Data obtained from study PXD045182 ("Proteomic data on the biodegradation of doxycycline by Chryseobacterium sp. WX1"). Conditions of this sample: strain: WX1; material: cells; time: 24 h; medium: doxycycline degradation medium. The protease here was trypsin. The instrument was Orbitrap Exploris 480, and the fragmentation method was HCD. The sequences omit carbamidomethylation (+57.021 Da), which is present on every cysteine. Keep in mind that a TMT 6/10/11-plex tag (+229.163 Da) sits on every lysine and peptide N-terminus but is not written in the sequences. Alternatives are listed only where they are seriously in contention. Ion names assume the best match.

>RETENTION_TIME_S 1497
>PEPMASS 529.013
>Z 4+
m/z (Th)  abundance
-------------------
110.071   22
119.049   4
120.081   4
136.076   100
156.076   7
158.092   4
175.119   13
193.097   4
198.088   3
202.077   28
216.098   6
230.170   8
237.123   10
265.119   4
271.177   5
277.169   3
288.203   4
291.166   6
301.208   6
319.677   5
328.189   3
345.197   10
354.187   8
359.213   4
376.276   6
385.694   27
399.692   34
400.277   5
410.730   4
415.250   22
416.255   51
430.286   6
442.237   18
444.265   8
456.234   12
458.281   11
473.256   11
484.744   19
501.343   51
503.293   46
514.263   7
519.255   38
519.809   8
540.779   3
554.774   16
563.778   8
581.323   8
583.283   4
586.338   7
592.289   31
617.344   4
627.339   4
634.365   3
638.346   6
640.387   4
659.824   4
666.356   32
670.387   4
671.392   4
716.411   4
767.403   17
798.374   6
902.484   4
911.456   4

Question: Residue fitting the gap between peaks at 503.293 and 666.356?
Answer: Difference 163.063, in line with tyrosine (Y) (residue mass 163.063).

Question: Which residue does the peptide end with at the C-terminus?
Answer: The residue is arginine (R).

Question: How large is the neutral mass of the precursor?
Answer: 2112.023 Da, where the mass equals 4 times (m/z − 1.00728).

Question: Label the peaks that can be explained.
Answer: 175.119 = y1, 288.203 = y2, 503.293 = y4, 666.356 = y5, 767.403 = y6, 345.197 = b1, 444.265 = b2, 581.323 = b3, 291.166 = b3++, 638.346 = b4, 319.677 = b4++, 798.374 = b5, 399.692 = b5++, 911.456 = b6, 456.234 = b6++, 484.744 = b7++, 563.778 = b9++, 592.289 = b10++, 158.092 = y1-NH3, 271.177 = y2-NH3, 519.255 = b8-H2O++, 554.774 = b9-H2O++, 583.283 = b10-H2O++, 198.088 = int(SQ-H2O), 216.098 = int(SQ), 237.123 = int(YT-CO), 265.119 = int(YT), 110.071 = imm(H), 136.076 = imm(Y), 230.170 = tag ion

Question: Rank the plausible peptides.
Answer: DVHGCIGSAGYTYSQLR
Probability: 0.99
Close rivals: none close

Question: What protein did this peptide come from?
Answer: Uncharacterized protein (EU348_03080, A0A411DII8, Chryseobacterium indologenes), residues 30 to 46.